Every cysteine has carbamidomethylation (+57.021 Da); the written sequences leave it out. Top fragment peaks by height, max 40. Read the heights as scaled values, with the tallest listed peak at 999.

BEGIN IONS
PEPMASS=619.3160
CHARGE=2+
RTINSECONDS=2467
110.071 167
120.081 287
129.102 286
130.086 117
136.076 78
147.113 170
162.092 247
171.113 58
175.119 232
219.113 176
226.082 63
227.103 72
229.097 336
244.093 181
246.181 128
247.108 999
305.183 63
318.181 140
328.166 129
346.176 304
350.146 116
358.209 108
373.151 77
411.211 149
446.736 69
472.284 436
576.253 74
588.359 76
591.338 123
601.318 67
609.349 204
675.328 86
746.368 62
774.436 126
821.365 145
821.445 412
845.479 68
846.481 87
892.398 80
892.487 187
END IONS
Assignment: [Acetyl]-FGVAPDHPEVK
Assignment confidence: near certain
Close rivals: none
Mods: acetylation on the N-terminus
Calculated monoisotopic mass: 1236.6139 Da
Organism: Homo sapiens
Neutral mass: 1236.617 Da
Stretches of unproven order: F1-G2, P5-E9
Identified fragments: H immonium = 110.071, F immonium = 120.081, y1-H2O = 129.102, y1-NH3 = 130.086, y1 = 147.113, a1 = 162.092, internal VA = 171.113, a2 = 219.113, internal PE = 227.103, b2-H2O = 229.097, y2 = 246.181, b2 = 247.108, a3 = 318.181, b3-H2O = 328.166, b3 = 346.176, internal PDH = 350.146, y7++ = 411.211

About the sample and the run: Sampled organism(s): Homo sapiens. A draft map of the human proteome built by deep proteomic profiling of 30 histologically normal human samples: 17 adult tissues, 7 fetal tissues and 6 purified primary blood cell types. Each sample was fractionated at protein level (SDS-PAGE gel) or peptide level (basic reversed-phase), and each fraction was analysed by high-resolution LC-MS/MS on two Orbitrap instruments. Sample details: clinical group: histologically normal; time: adult; material: adrenal gland; extract: SDS-PAGE gel protein fractionation; method: gel fractionation, LTQ Orbitrap Elite; fraction: 14. Enzyme: trypsin. The spectra were recorded with HCD fragmentation.